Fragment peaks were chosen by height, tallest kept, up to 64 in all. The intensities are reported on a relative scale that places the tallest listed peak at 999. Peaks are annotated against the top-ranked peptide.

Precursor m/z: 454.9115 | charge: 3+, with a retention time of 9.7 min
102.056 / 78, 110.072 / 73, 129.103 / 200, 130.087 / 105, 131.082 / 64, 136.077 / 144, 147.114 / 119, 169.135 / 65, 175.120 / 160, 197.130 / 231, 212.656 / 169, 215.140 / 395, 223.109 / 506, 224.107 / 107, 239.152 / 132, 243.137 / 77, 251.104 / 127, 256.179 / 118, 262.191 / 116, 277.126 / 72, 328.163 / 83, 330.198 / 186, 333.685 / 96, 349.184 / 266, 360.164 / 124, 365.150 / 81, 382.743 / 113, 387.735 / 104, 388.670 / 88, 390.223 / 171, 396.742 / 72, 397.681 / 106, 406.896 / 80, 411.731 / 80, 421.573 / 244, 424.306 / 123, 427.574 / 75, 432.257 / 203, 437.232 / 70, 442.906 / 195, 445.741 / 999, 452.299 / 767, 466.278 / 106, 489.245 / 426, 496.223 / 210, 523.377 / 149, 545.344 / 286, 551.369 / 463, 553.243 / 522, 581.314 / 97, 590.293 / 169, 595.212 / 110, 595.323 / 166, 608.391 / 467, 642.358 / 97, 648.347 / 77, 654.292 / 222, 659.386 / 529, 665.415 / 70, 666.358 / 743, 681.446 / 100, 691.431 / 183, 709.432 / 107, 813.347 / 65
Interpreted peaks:
- y1, 175.120
- y3, 349.184
- y4, 496.223
- y5, 553.243
- y5^2, 277.126
- y6, 654.292
- b2, 256.179
- b4, 452.299
- b5, 551.369
- b6, 608.391
- b7, 709.432
- y5-CH4SO, 489.245
- y6-CH4SO, 590.293
- y8-H2O^2, 397.681
- b2-NH3, 239.152
- b7-H2O, 691.431
- b8-H2O^2, 396.742
- a4, 424.306
- a5, 523.377
- a7, 681.446
ID: VRPVVGTTGM(+15.99)SSR, 99%
Chemical formula: C55H99N19O19S
Share of listed intensity explained: 38%
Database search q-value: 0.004
Measured neutral mass: 1361.713 Da
Residues whose order the peaks leave open: V1-R2, P3-V4

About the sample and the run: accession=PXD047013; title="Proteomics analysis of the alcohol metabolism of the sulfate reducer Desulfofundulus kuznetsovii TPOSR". organism=Desulfofundulus sp. TPOSR. Sample conditions: strain: TPOSR (DSM 110707); genome: GCF_011393055.1; material: cells; treatment: lactate (20 mM) as electron donor; time: mid-exponential phase. Proteins were subjected to digestion with trypsin. Setup: Orbitrap Exploris 480, HCD.